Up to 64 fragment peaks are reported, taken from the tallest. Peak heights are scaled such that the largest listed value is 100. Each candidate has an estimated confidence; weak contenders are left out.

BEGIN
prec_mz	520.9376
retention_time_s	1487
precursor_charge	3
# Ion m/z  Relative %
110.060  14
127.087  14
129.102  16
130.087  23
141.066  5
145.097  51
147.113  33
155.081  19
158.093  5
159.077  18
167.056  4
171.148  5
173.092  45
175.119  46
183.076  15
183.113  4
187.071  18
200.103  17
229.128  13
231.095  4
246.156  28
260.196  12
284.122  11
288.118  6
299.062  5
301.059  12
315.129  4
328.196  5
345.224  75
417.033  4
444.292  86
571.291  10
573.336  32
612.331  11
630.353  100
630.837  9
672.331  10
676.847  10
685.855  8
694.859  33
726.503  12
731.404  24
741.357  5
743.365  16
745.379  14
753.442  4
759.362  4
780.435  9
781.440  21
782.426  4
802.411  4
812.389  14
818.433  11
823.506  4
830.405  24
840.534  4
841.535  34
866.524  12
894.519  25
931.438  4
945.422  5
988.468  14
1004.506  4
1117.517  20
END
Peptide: ATEVRDASTGEVVAR
Certainty: 0.99
Calculated mass: 1559.7903 Da
Explained intensity: 67%
Explained peaks:
630.35: y6
444.29: y4
345.22: y3
145.10: a2
175.12: y1
173.09: b2
694.86: y13++
573.34: y5
246.16: y2
731.40: y7
830.41: b8
1117.52: b11
155.08: b2-H2O
159.08: internal AS
187.07: internal DA
743.37: b7
812.39: b8-H2O
745.38: y14++
988.47: b10
229.13: y2-NH3
818.43: y8
284.12: b3-H2O
672.33: b6
685.86: y13-H2O++
288.12: internal TGE
141.07: internal AS-H2O
158.09: y1-NH3
328.20: y3-NH3
231.10: internal TE
1004.51: y10
931.44: b9

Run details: Sample from Microbacterium sp. Sample conditions: strain: Viu2A. Cleavage enzyme: trypsin. Acquired on Q Exactive HF.